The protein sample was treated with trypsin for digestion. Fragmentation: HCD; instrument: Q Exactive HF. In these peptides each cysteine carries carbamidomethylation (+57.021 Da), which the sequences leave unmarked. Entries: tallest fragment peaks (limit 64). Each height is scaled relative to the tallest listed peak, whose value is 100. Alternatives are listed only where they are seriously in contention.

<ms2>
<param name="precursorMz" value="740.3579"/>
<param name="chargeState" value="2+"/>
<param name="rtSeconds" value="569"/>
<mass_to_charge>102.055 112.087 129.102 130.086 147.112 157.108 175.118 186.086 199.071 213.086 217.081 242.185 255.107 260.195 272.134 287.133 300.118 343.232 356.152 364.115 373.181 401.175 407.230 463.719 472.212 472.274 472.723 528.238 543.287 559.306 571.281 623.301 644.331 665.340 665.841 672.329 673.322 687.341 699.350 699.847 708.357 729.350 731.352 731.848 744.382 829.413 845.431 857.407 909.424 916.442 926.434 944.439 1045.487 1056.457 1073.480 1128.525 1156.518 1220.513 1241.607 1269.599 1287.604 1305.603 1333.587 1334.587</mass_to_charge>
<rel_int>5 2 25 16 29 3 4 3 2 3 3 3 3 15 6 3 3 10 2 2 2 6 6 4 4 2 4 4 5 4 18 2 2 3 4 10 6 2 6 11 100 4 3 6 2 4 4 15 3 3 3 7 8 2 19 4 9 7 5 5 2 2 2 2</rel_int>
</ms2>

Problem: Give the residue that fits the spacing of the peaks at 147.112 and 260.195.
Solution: The distance between the peaks is 113.083, which fits the residue mass of leucine or isoleucine (L/I), 113.084.

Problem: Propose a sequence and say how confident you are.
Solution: RDEAVTGQSEM[Oxidation]LK
Chance of being right: 0.99

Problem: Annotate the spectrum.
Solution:
147.112: y1
260.195: y2
407.230: y3
623.301: y5
909.424: y8
272.134: b2
401.175: b3
472.212: b4
571.281: b5
672.329: b6
729.350: b7
857.407: b8
944.439: b9
472.723: b9^2
1073.480: b10
1220.513: b11
1333.587: b12
129.102: y1-H2O
130.086: y1-NH3
242.185: y2-H2O
343.232: y3-CH4SO
472.274: y4-CH4SO
559.306: y5-CH4SO
744.382: y7-CH4SO
845.431: y8-CH4SO
1305.603: y12-H2O
255.107: b2-NH3
926.434: b9-H2O
463.719: b9-H2O^2
1056.457: b10-NH3
528.238: b10-H2O^2
1156.518: b11-CH4SO
1269.599: b12-CH4SO
373.181: a3
543.287: a5
644.331: a6
829.413: a8
916.442: a9
1045.487: a10
708.357: precursor-CH4SO^2
731.352: precursor-H2O^2
731.848: precursor-NH3^2
186.086: GQ internal
199.071: SE-H2O internal
217.081: SE internal
287.133: TGQ internal
364.115: SEM[Oxidation] internal
102.055: imm E
112.087: imm R-NH3
1334.587: b12 13C

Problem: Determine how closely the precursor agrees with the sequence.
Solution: Theoretical m/z = 740.3590, thus error = -1.5 ppm.

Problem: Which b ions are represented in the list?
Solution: b2, b3, b4, b5, b6, b7, b8, b9, b10, b11 and b12.